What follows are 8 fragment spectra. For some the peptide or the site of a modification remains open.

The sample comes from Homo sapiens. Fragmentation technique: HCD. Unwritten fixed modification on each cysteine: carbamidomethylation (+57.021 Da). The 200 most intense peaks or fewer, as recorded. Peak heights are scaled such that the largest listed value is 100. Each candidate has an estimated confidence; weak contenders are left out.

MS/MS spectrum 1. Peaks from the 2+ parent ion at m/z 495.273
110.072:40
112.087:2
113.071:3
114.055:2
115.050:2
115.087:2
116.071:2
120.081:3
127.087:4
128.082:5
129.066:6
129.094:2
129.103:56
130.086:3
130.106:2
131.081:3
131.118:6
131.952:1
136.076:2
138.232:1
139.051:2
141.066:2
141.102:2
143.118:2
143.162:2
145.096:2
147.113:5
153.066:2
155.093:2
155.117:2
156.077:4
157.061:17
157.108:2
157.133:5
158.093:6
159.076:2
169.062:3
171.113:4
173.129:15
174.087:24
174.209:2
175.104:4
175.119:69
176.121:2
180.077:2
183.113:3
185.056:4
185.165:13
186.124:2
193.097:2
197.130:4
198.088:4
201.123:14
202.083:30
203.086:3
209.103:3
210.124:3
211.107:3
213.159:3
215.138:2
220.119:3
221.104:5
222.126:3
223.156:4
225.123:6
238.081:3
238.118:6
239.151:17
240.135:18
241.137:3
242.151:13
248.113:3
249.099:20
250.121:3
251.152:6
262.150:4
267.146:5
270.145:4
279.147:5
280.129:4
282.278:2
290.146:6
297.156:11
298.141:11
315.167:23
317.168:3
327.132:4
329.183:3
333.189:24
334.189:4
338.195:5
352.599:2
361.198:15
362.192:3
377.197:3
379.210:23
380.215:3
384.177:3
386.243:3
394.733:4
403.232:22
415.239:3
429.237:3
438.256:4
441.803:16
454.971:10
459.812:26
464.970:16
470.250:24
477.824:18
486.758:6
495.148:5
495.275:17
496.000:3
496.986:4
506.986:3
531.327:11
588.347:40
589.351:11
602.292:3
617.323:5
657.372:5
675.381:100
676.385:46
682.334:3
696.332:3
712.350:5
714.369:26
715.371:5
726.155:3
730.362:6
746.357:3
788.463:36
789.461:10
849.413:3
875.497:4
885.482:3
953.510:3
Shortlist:
#1 NSLSGKLDR, very strong
Peak annotations:
mz,ion
175.119,y1
290.146,y2
403.232,y3
531.327,y4
588.347,y5
675.381,y6
338.195,y6^2
788.463,y7
394.733,y7^2
875.497,y8
438.256,y8^2
202.083,b2
315.167,b3
157.108,y1-18
158.093,y1-17
657.372,y6-18
185.056,b2-17
297.156,b3-18
298.141,b3-17
174.087,a2
486.758,precursor-17^2
495.275,precursor^2
173.129,internal SL-28
183.113,internal SL-18
186.124,internal GK
201.123,internal SL
386.243,internal LSGK
112.087,immonium R-17
176.121,y1 M+1
203.086,b2 M+1
589.351,y5 M+1
676.385,y6 M+1
789.461,y7 M+1

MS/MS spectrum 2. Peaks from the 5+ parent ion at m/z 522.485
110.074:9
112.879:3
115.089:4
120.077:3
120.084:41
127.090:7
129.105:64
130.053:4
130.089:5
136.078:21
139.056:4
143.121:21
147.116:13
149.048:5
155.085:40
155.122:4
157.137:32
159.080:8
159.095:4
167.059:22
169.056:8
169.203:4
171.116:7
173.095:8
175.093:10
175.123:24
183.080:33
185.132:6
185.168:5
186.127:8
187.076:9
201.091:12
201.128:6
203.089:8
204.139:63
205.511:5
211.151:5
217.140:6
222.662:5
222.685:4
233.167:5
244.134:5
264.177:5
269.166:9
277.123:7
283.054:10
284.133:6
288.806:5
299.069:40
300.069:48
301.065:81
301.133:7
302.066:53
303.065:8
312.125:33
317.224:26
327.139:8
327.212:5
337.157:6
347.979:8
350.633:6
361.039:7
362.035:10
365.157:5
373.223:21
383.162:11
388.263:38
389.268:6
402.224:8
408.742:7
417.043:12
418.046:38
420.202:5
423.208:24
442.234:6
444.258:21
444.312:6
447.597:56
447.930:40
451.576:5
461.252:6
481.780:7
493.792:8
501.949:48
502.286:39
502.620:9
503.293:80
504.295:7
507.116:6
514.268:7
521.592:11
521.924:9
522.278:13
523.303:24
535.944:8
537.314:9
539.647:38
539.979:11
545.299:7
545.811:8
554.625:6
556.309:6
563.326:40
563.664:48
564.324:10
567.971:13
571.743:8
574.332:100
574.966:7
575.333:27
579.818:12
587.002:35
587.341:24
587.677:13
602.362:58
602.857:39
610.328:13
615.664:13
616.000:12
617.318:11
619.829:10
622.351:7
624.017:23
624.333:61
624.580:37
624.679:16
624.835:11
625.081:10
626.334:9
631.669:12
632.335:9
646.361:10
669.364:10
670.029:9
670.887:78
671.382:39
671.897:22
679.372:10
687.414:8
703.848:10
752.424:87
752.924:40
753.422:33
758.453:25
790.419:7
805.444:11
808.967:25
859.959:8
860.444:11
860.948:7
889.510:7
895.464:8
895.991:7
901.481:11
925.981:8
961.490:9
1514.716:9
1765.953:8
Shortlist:
#1 VFSLGSMVSEIPEKKAM(ox)AIADALGK, weak
#2 VFSLGSM(ox)VSEIPEKKAMAIADALGK, very weak
Peak annotations (top candidate):
mz,ion
147.116,y1
204.139,y2
317.224,y3
388.263,y4
503.293,y5
574.332,y6
687.414,y7
758.453,y8
925.981,b17^2
961.490,b18^2
129.105,y1-18
130.089,y1-17
186.127,y2-18
556.309,y6-18
120.084,immonium F
389.268,y4 M+1
504.295,y5 M+1
575.333,y6 M+1

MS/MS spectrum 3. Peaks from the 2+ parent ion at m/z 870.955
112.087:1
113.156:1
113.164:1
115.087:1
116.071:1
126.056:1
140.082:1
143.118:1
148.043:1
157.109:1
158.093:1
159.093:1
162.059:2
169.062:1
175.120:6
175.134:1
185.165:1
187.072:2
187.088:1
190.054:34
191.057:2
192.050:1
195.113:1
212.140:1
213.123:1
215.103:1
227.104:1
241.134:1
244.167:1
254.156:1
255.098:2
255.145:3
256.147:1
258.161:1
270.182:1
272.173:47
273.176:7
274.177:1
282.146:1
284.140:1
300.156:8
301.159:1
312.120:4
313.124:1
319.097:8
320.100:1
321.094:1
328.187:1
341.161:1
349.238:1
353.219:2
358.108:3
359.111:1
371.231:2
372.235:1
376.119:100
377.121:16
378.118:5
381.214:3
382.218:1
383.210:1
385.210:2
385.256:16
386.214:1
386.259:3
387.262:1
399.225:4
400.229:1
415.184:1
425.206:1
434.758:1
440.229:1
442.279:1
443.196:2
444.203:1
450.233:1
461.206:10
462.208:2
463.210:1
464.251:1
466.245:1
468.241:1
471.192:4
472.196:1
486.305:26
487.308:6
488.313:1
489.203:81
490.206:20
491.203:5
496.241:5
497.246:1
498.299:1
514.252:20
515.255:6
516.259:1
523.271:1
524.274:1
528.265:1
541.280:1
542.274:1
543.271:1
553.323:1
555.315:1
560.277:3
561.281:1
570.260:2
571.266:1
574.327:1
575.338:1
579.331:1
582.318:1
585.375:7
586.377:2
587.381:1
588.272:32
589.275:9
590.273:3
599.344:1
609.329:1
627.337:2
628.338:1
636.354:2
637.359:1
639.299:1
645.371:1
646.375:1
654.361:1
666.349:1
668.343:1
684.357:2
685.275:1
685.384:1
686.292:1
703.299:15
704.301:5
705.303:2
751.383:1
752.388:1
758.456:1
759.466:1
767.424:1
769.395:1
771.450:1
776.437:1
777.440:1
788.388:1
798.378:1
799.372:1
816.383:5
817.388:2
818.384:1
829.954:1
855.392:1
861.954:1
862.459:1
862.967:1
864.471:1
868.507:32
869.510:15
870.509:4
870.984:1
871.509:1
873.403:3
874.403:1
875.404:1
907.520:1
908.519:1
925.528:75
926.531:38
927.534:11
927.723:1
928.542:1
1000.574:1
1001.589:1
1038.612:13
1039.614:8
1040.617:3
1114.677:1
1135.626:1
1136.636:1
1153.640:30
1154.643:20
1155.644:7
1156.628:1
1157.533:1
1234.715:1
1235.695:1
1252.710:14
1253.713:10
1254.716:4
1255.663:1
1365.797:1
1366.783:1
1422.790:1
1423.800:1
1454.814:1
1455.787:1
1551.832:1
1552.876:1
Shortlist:
#1 (ac)-M(ox)EGLVDIGPWVTLPR, very strong
Peak annotations:
mz,ion
175.120,y1
272.173,y2
385.256,y3
486.305,y4
585.375,y5
771.450,y6
868.507,y7
434.758,y7^2
925.528,y8
1038.612,y9
1153.640,y10
1252.710,y11
1365.797,y12
776.437,y14^2
190.054,b1
319.097,b2
376.119,b3
489.203,b4
588.272,b5
703.299,b6
816.383,b7
873.403,b8
157.109,y1-18
158.093,y1-17
255.145,y2-17
907.520,y8-18
1135.626,y10-18
767.424,y14-18^2
255.098,b2-64
312.120,b3-64
358.108,b3-18
425.206,b4-64
471.192,b4-18
524.274,b5-64
570.260,b5-18
639.299,b6-64
752.388,b7-64
798.378,b7-18
855.392,b8-18
162.059,a1
461.206,a4
560.277,a5
788.388,a7
861.954,precursor-18^2
169.062,internal EG-18
187.072,internal EG
215.103,internal VD
256.147,internal PW-28
270.182,internal GLV
282.146,internal EGL-18
284.140,internal PW
300.156,internal EGL
328.187,internal LVD
341.161,internal GPW
383.210,internal PWV
385.210,internal GLVD
399.225,internal EGLV
440.229,internal GPWV
112.087,immonium R-17
159.093,immonium W
191.057,b1 M+1
273.176,y2 M+1
274.177,y2 M+2
301.159,internal EGL M+1
313.124,b3-64 M+1
320.100,b2 M+1
359.111,b3-18 M+1
377.121,b3 M+1
386.214,internal GLVD M+1
386.259,y3 M+1
387.262,y3 M+2
400.229,internal EGLV M+1
462.208,a4 M+1
463.210,a4 M+2
472.196,b4-18 M+1
487.308,y4 M+1
488.313,y4 M+2
490.206,b4 M+1
561.281,a5 M+1
571.266,b5-18 M+1
586.377,y5 M+1
587.381,y5 M+2
589.275,b5 M+1
590.273,b5 M+2
704.301,b6 M+1
705.303,b6 M+2
817.388,b7 M+1
818.384,b7 M+2
862.459,precursor-18^2 M+1
862.967,precursor-18^2 M+2
869.510,y7 M+1
870.509,y7 M+2
871.509,y7 M+3
874.403,b8 M+1
875.404,b8 M+2
926.531,y8 M+1
927.534,y8 M+2
928.542,y8 M+3
1039.614,y9 M+1
1040.617,y9 M+2
1136.636,y10-18 M+1
1154.643,y10 M+1
1155.644,y10 M+2
1253.713,y11 M+1
1254.716,y11 M+2

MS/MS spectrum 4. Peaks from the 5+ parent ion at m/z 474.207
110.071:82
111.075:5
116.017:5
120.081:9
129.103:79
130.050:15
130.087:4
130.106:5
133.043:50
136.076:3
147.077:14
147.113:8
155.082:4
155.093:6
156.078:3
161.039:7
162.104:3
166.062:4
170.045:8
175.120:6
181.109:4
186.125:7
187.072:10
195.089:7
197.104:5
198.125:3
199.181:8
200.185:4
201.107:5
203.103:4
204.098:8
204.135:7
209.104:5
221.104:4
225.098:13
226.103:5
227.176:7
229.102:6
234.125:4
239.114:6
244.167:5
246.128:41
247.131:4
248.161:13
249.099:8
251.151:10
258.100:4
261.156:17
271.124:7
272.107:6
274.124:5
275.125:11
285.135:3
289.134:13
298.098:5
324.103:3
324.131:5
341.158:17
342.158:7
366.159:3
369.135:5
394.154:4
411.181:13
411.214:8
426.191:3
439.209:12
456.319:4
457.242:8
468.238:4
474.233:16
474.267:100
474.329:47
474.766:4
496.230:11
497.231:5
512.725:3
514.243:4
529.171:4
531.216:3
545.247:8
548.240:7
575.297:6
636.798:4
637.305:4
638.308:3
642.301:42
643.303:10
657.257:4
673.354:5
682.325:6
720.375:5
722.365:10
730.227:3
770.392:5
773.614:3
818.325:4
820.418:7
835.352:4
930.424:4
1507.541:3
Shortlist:
#1 CLHHTEGPHCAHCKPGFHGQ, very strong
Peak annotations:
mz,ion
147.077,y1
204.098,y2
341.158,y3
545.247,y5
642.301,y6
770.392,y7
930.424,y8
274.124,b2
411.181,b3
548.240,b4
835.352,b7
130.050,y1-17
187.072,y2-17
324.131,y3-17
133.043,a1
246.128,a2
155.082,internal GP
181.109,internal AH-28
195.089,internal HG
209.104,internal AH
221.104,internal HT-18
239.114,internal HT
247.131,internal HH-28
251.151,internal LH
275.125,internal HH
285.135,internal FH
289.134,internal CK
298.098,internal HC
342.158,internal GFH
369.135,internal HCA
426.191,internal HCK
439.209,internal PGFH
496.230,internal PGFHG
497.231,internal AHCK
110.071,immonium H
120.081,immonium F
111.075,immonium H M+1
643.303,y6 M+1

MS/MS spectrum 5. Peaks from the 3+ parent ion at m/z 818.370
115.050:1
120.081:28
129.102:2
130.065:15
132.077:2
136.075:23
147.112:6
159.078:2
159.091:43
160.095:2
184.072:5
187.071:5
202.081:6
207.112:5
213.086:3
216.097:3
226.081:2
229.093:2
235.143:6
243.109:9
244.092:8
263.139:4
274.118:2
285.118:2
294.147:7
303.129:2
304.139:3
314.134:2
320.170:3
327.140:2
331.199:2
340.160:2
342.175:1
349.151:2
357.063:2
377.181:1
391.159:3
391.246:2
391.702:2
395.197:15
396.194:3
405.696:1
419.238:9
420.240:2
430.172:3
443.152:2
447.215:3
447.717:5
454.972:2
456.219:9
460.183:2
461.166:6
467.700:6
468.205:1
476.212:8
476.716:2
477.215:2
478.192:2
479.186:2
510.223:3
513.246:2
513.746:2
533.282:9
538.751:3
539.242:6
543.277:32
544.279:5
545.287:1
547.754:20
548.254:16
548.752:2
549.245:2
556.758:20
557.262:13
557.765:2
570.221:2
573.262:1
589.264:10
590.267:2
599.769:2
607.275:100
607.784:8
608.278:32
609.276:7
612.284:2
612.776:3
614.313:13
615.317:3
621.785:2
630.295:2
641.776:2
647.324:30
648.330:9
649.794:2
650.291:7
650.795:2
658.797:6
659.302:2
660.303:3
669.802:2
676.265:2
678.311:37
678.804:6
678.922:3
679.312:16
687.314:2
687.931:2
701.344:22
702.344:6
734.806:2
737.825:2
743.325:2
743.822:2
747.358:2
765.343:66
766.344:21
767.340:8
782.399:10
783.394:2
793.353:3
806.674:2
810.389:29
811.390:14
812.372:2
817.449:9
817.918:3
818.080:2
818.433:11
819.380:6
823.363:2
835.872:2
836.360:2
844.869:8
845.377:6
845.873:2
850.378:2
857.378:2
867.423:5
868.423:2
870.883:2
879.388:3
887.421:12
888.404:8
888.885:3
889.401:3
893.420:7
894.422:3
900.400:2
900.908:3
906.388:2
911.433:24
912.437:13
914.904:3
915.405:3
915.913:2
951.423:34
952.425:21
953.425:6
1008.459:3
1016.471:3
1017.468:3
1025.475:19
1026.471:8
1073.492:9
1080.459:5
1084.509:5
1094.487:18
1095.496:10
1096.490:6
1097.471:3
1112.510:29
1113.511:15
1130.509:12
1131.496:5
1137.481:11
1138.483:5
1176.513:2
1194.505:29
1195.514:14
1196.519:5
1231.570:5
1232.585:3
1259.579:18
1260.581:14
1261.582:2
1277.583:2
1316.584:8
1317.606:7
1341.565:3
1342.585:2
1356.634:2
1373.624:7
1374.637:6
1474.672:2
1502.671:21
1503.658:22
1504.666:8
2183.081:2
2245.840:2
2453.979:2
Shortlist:
#1 RYVNNYTNSFGGEWSAPDTM(ox)K, strong
Peak annotations:
mz,ion
147.112,y1
294.147,y2
395.197,y3
510.223,y4
607.275,y5
304.139,y5^2
678.311,y6
765.343,y7
951.423,y8
476.212,y8^2
1080.459,y9
1137.481,y10
1194.505,y11
1341.565,y12
320.170,b2
419.238,b3
533.282,b4
647.324,b5
810.389,b6
405.696,b6^2
911.433,b7
456.219,b7^2
1025.475,b8
513.246,b8^2
1112.510,b9
556.758,b9^2
1259.579,b10
630.295,b10^2
1316.584,b11
658.797,b11^2
1373.624,b12
687.314,b12^2
1502.671,b13
844.869,b14^2
129.102,y1-18
331.199,y3-64
377.181,y3-18
543.277,y5-64
589.264,y5-18
614.313,y6-64
660.303,y6-18
701.344,y7-64
887.421,y8-64
467.700,y8-17^2
1016.471,y9-64
1073.492,y10-64
1130.509,y11-64
1176.513,y11-18
1277.583,y12-64
793.353,b6-17
893.420,b7-18
447.215,b7-18^2
1008.459,b8-17
1094.487,b9-18
547.754,b9-18^2
621.785,b10-17^2
649.794,b11-18^2
650.291,b11-17^2
678.804,b12-17^2
743.325,b13-17^2
835.872,b14-18^2
836.360,b14-17^2
879.388,b15-18^2
914.904,b16-18^2
391.246,a3
1084.509,a9
1474.672,a13
812.372,precursor-18^3
115.050,internal GG
159.078,internal SA
184.072,internal NS-18
187.071,internal GE
202.081,internal NS
213.086,internal PD
216.097,internal TN
226.081,internal GGE-18
229.093,internal NN
235.143,internal YV-28
244.092,internal GGE
263.139,internal YV
274.118,internal WS
285.118,internal TNS-18
303.129,internal TNS
314.134,internal PDT
349.151,internal NSF
391.159,internal FGGE
430.172,internal GGEW
460.183,internal GEWS
461.166,internal PDTM(ox)
120.081,immonium F
136.075,immonium Y
159.091,immonium W
160.095,immonium W M+1
420.240,b3 M+1
468.205,y8-17^2 M+1
476.716,y8^2 M+1
477.215,y8^2 M+2
513.746,b8^2 M+1
544.279,y5-64 M+1
545.287,y5-64 M+2
548.254,b9-18^2 M+1
548.752,b9-18^2 M+2
557.262,b9^2 M+1
557.765,b9^2 M+2
590.267,y5-18 M+1
608.278,y5 M+1
609.276,y5 M+2
615.317,y6-64 M+1
648.330,b5 M+1
650.795,b11-17^2 M+1
659.302,b11^2 M+1
679.312,y6 M+1
702.344,y7-64 M+1
743.822,b13-17^2 M+1
766.344,y7 M+1
811.390,b6 M+1
845.377,b14^2 M+1
845.873,b14^2 M+2
894.422,b7-18 M+1
912.437,b7 M+1
915.405,b16-18^2 M+1
915.913,b16-18^2 M+2
952.425,y8 M+1
953.425,y8 M+2
1017.468,y9-64 M+1
1026.471,b8 M+1
1095.496,b9-18 M+1
1096.490,b9-18 M+2
1113.511,b9 M+1
1138.483,y10 M+1
1195.514,y11 M+1
1196.519,y11 M+2
1260.581,b10 M+1
1261.582,b10 M+2
1374.637,b12 M+1

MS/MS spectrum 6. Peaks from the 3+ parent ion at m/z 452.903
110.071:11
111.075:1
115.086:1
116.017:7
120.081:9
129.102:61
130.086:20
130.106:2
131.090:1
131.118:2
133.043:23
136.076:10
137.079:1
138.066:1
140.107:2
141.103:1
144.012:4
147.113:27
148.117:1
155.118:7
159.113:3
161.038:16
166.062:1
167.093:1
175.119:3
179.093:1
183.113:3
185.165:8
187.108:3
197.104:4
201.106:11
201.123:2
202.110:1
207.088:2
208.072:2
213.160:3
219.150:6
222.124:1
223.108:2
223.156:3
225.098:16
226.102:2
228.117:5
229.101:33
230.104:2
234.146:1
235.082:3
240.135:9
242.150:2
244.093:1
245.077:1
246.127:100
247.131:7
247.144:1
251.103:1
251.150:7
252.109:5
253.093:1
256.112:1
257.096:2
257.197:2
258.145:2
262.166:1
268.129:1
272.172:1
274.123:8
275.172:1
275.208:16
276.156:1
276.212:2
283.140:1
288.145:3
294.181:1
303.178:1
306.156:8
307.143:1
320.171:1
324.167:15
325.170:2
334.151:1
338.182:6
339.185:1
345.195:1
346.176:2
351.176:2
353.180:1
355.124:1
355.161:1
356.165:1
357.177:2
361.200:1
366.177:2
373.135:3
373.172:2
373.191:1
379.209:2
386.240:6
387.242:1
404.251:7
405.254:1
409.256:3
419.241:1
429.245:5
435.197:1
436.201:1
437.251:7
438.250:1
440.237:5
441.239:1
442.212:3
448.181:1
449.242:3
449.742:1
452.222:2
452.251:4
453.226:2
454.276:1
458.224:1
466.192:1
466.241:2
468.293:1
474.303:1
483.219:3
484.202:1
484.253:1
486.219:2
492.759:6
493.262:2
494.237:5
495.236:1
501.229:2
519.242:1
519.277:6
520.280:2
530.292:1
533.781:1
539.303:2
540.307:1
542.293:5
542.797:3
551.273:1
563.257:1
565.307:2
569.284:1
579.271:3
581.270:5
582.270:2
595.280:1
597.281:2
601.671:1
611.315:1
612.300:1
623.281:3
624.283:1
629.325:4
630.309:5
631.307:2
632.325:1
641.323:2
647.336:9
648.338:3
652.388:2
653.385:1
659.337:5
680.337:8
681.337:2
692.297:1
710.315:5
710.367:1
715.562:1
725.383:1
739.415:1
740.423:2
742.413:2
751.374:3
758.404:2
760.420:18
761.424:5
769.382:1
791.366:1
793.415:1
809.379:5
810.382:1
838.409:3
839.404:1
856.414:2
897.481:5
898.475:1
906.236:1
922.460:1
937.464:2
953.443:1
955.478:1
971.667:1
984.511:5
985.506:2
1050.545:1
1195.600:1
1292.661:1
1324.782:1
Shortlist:
#1 CIVSHLQDEKK, very strong
Peak annotations:
mz,ion
147.113,y1
275.208,y2
404.251,y3
519.277,y4
647.336,y5
760.420,y6
897.481,y7
449.242,y7^2
984.511,y8
492.759,y8^2
542.293,y9^2
274.123,b2
373.191,b3
597.281,b5
710.367,b6
953.443,b8
129.102,y1-18
130.086,y1-17
257.197,y2-18
386.240,y3-18
629.325,y5-18
630.309,y5-17
742.413,y6-18
440.237,y7-18^2
533.781,y9-17^2
256.112,b2-18
442.212,b4-18
579.271,b5-18
133.043,a1
246.127,a2
345.195,a3
569.284,a5
159.113,internal VS-28
185.165,internal IV-28
187.108,internal VS
197.104,internal SH-28
207.088,internal SH-18
213.160,internal IV
223.156,internal HL-28
225.098,internal SH
240.135,internal EK-18
242.150,internal LQ
244.093,internal QD
245.077,internal DE
251.150,internal HL
258.145,internal EK
306.156,internal VSH-18
320.171,internal SHL-18
324.167,internal VSH
338.182,internal SHL
355.124,internal QDE-18
355.161,internal DEK-18
357.177,internal LQD
373.135,internal QDE
373.172,internal DEK
379.209,internal HLQ
437.251,internal IVSH
466.241,internal SHLQ
486.219,internal LQDE
494.237,internal HLQD
501.229,internal QDEK
110.071,immonium H
111.075,immonium H M+1
130.106,y1-18 M+1
131.090,y1-17 M+1
148.117,y1 M+1
226.102,internal SH M+1
247.131,a2 M+1
276.212,y2 M+1
325.170,internal VSH M+1
339.185,internal SHL M+1
387.242,y3-18 M+1
405.254,y3 M+1
438.250,internal IVSH M+1
449.742,y7^2 M+1
493.262,y8^2 M+1
495.236,internal HLQD M+1
520.280,y4 M+1
542.797,y9^2 M+1
631.307,y5-17 M+1
648.338,y5 M+1
761.424,y6 M+1
985.506,y8 M+1

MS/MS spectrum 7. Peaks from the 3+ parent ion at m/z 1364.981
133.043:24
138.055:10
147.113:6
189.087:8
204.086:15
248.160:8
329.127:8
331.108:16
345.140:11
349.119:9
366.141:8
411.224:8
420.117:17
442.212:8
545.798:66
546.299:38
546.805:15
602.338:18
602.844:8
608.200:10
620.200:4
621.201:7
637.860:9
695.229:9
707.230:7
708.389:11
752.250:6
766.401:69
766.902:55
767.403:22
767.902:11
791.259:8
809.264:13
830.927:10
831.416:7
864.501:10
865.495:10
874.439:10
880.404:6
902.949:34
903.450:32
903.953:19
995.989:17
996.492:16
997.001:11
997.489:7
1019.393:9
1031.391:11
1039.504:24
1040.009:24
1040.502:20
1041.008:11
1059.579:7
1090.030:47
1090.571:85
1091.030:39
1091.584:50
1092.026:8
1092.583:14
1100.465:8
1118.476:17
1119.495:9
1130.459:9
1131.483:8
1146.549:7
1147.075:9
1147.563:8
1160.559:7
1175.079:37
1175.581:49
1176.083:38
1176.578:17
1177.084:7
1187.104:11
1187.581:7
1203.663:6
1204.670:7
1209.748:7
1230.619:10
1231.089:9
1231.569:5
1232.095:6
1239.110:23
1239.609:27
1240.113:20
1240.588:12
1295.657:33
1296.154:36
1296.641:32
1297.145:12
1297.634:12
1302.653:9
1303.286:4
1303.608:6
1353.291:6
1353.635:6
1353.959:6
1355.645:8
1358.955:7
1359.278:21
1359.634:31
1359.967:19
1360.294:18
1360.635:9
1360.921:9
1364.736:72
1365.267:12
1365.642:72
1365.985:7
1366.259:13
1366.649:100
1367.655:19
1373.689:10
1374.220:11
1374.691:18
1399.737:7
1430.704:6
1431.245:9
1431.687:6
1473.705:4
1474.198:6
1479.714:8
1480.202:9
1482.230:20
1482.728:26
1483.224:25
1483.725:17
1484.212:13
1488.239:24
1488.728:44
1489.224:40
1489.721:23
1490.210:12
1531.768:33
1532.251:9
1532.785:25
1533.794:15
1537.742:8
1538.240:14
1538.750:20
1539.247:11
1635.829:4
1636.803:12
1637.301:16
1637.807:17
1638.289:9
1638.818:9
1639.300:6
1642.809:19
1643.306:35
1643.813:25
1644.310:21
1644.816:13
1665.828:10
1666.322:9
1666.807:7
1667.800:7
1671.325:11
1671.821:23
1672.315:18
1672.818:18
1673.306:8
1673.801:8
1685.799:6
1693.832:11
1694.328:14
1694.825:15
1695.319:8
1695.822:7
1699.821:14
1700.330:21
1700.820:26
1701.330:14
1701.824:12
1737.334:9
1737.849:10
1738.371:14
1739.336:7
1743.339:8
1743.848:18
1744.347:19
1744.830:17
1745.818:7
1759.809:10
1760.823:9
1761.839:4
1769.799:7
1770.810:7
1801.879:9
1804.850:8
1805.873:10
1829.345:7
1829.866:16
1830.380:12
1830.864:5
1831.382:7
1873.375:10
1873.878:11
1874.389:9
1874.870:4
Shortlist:
#1 (ac)-TCSGDSGGPLVCNGVLQGITSWGSEPCALPERPSLYTK, very strong
Peak annotations:
mz,ion
147.113,y1
248.160,y2
411.224,y3
708.389,y6
864.501,y7
1090.571,y9
545.798,y9^2
1203.663,y10
602.338,y10^2
637.860,y11^2
766.401,y13^2
830.927,y14^2
874.439,y15^2
902.949,y16^2
995.989,y17^2
1039.504,y18^2
1090.030,y19^2
1175.079,y21^2
1239.110,y22^2
1295.657,y23^2
1373.689,y25^2
1430.704,y26^2
1693.832,y31^2
707.230,b7
1642.809,y14-18
1358.955,precursor-18^3
1359.278,precursor-17^3
189.087,internal TS
329.127,internal PCA
420.117,internal CSGD
442.212,internal PCAL
133.043,immonium C(cam)
546.299,y9^2 M+1
546.805,y9^2 M+2
602.844,y10^2 M+1
766.902,y13^2 M+1
767.403,y13^2 M+2
767.902,y13^2 M+3
903.450,y16^2 M+1
903.953,y16^2 M+2
996.492,y17^2 M+1
997.001,y17^2 M+2
1040.009,y18^2 M+1
1040.502,y18^2 M+2
1041.008,y18^2 M+3
1091.584,y9 M+1
1092.583,y9 M+2
1175.581,y21^2 M+1
1176.083,y21^2 M+2
1176.578,y21^2 M+3
1204.670,y10 M+1
1239.609,y22^2 M+1
1240.113,y22^2 M+2
1296.154,y23^2 M+1
1643.813,y14-18 M+1
1644.816,y14-18 M+2
1694.328,y31^2 M+1
1694.825,y31^2 M+2
1695.319,y31^2 M+3

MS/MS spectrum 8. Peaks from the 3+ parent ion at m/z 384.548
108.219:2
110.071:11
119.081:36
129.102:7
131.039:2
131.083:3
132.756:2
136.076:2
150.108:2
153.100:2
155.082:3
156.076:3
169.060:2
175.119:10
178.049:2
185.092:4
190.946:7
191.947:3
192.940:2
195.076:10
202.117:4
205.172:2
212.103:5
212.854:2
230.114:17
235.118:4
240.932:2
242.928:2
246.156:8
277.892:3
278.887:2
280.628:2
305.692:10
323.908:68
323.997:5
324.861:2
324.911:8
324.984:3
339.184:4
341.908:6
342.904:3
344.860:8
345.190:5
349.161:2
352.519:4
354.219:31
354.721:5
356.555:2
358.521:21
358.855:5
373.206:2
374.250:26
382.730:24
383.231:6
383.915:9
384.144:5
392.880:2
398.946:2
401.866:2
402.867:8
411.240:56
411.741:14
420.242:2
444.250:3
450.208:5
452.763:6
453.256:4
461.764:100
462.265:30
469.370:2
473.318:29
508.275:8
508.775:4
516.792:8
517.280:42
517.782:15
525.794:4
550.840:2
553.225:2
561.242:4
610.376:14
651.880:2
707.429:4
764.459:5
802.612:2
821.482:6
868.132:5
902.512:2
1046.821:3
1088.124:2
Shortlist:
#1 TQTGGPHVKAR, very strong
Peak annotations:
mz,ion
175.119,y1
246.156,y2
374.250,y3
473.318,y4
610.376,y5
305.692,y5^2
707.429,y6
354.219,y6^2
764.459,y7
382.730,y7^2
821.482,y8
411.240,y8^2
461.764,y9^2
525.794,y10^2
230.114,b2
452.763,y9-18^2
453.256,y9-17^2
516.792,y10-18^2
517.280,y10-17^2
212.103,b2-18
202.117,a2
155.082,internal GP
235.118,internal PH
349.161,internal GGPH
110.071,immonium H
354.721,y6^2 M+1
383.231,y7^2 M+1
411.741,y8^2 M+1
462.265,y9^2 M+1
517.782,y10-17^2 M+1